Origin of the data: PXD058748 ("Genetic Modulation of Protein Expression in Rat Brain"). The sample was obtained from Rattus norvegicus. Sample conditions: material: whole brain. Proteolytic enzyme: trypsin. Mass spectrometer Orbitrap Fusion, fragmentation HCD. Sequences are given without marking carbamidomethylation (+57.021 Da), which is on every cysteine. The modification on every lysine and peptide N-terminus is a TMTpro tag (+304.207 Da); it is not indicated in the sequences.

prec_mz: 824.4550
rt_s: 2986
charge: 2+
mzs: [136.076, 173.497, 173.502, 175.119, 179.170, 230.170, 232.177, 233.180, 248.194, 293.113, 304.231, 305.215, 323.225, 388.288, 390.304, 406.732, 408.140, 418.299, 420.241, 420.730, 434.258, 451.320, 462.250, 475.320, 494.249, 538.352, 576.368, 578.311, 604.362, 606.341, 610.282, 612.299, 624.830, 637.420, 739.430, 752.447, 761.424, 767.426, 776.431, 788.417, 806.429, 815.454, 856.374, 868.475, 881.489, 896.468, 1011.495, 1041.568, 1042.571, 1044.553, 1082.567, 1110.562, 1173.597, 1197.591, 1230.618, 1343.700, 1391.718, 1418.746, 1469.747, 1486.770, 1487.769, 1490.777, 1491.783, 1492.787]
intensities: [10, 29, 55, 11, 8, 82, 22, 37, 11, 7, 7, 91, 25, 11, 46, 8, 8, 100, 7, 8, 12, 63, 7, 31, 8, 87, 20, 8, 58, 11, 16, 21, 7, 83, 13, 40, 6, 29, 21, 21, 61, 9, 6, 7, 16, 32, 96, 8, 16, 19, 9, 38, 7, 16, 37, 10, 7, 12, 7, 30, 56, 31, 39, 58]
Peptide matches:
1. LGEYEDVSK - very strong, 99%
PTMs: only the fixed ones; Molecular formula: C61[13C]14H120N12[15N]4O24; Theoretical neutral mass: 1646.9012 Da; Matched intensity: 55%; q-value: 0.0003; Order not shown by the fragments: none
Identified fragments:
| m/z | ion |
|---|---|
| 418.30 | b1 |
| 1011.50 | b6 |
| 305.22 | intact tag |
| 538.35 | y2 |
| 637.42 | y3 |
| 451.32 | y1 |
| 604.36 | b3 |
| 390.30 | a1 |
| 752.45 | y4 |
| 1110.56 | b7 |
| 1230.62 | y8 |
| 896.47 | b5 |
| 475.32 | b2 |
| 767.43 | b4 |
| 576.37 | a3 |
| 1044.55 | y6 |
| 881.49 | y5 |
| 1197.59 | b8 |
| 739.43 | a4 |
| 136.08 | imm. Y |
| 1082.57 | a7 |
| 815.45 | precursor-H2O++ |
| 408.14 | YED internal |
| 293.11 | EY internal |
| 868.48 | a5 |
| 1173.60 | y7 |